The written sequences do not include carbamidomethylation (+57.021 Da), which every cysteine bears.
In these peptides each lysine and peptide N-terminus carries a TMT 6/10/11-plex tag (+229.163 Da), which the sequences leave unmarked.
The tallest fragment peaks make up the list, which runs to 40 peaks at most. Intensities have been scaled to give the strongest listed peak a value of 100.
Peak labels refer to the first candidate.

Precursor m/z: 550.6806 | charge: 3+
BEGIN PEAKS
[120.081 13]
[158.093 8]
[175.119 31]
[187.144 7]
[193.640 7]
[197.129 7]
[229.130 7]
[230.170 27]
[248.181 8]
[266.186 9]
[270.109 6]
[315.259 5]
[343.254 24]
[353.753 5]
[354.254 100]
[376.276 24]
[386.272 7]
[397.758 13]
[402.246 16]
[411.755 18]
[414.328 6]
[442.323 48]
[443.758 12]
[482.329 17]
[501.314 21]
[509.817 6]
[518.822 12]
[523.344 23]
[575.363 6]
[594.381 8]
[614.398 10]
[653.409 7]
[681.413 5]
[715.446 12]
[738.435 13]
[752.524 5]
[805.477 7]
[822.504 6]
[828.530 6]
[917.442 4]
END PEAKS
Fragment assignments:
ion	m/z
y1+	175.119
y4+	402.246
y5+	501.314
y6+	614.398
y7+	715.446
y8+	828.530
b1+	386.272
b1++	193.640
b5+	822.504
b5++	411.755
b7++	518.822
b8++	575.363
b10++	653.409
y1-NH3+	158.093
y2-NH3+	229.130
b2-NH3+	482.329
b5-NH3+	805.477
b7-H2O++	509.817
intact tag	230.170
ID: RLPPELTIVGVAR
ID confidence: 0.99
Modified residues: only the fixed ones; Formula: C72[13C]4H133N20[15N]O19; Error: +0.5 ppm; Explained intensity: 40%; Cleavages seen: 8 of 12; Stretches of unproven order: L2-E5, V11-A12

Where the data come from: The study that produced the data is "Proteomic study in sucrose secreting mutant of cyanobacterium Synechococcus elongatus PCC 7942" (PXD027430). The sample was prepared from Synechococcus elongatus PCC 7942 = FACHB-805. Proteomic analysis of a Synechococcus elongatus PCC 7942 strain engineered for inducible sucrose secretion, to see how sucrose export changes the proteome. Samples were TMT-labelled and pooled, so the single run holds several conditions mixed together. Experimental condition: strain: PCC 7942. Cleaved with trypsin. Acquisition was done on Q Exactive HF.